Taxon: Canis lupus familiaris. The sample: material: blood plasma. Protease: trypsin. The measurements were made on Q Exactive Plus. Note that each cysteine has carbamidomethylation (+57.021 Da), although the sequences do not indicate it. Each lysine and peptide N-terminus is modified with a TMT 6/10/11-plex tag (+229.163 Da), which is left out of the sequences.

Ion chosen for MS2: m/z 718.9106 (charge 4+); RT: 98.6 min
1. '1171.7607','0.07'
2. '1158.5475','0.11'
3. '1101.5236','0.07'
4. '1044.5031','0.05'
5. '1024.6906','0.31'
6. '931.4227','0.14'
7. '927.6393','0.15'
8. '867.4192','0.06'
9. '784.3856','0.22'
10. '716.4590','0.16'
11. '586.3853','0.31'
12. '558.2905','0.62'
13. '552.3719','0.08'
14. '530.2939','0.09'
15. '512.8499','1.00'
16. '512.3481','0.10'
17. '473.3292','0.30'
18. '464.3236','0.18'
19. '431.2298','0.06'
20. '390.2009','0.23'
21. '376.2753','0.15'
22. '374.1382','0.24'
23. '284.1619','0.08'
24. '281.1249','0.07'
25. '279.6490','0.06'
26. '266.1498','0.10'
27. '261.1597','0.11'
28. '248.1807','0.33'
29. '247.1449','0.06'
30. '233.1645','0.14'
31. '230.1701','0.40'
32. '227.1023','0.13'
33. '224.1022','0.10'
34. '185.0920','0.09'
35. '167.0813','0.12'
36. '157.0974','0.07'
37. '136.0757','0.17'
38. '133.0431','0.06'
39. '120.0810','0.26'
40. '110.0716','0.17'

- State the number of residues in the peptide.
  It has 20 residues.

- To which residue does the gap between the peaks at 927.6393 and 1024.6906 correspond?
  The distance between the peaks is 97.0513, which fits the residue mass of proline (P), 97.0528.

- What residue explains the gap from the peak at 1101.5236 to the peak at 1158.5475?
  A difference of 57.0239 is observed; it matches glycine (G), residue mass 57.0215.

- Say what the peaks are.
  376.28,y1
473.33,y2
927.64,y4
464.32,y4(2+)
1024.69,y5
512.85,y5(2+)
1171.76,y6
586.39,y6(2+)
716.46,y8(2+)
390.20,b1
558.29,b3
784.39,b5
931.42,b6
1044.50,b7
1101.52,b8
1158.55,b9
867.42,b6-64
530.29,a3
157.10,int. PS-28
167.08,int. PS-18
185.09,int. PS
227.10,int. PE
233.16,int. FI-28
247.14,int. VF
261.16,int. FI
266.15,int. PAP
284.16,int. PSV
374.14,int. PEM[+15.9949]
431.23,int. PSVF
552.37,int. PPK
120.08,immonium F
133.04,immonium C(cam)
230.17,cleaved tag

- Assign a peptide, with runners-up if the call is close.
  * CPAPEM[+15.9949]LGGPSVFIFPPKPK | confident

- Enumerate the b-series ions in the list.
  b1, b3, b5, b6, b7, b8 and b9.